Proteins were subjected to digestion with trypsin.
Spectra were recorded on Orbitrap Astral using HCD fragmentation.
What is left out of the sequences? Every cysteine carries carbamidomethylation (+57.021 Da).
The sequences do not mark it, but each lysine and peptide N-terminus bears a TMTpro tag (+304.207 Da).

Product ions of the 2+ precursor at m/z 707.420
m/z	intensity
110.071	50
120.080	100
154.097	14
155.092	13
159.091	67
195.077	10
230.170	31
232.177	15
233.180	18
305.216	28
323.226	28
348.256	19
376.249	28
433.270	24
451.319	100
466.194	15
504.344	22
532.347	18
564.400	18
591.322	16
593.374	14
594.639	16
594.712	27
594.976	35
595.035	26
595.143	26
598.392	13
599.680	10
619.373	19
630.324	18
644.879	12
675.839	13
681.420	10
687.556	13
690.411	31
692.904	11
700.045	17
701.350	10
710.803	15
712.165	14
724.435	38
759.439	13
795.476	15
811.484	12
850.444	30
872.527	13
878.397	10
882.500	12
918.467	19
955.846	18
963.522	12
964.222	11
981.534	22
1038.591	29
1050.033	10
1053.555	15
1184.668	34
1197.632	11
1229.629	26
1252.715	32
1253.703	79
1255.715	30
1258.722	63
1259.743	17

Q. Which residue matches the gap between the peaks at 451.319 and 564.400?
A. For a gap of 113.081, the match is leucine or isoleucine (L/I), with residue mass 113.084.

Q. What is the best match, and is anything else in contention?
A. AGVSACIK
Match probability: 0.99

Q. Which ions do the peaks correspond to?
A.
- y1, 451.319
- y2, 564.400
- y3, 724.435
- y4, 795.476
- y5, 882.500
- y7, 1038.591
- b1, 376.249
- b2, 433.270
- b3, 532.347
- b4, 619.373
- b5, 690.411
- b6, 850.444
- b7, 963.522
- a1, 348.256
- a3, 504.344
- whole tag, 305.216

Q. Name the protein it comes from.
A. Tetraspanin-8 (TSPAN8, P19075), residues 2 to 9.

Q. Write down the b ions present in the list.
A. b1, b2, b3, b4, b5, b6 and b7.

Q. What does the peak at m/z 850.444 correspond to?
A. The annotation at m/z 850.444 is b6, which stands for the first 6 residues (AGVSAC), charge 1+.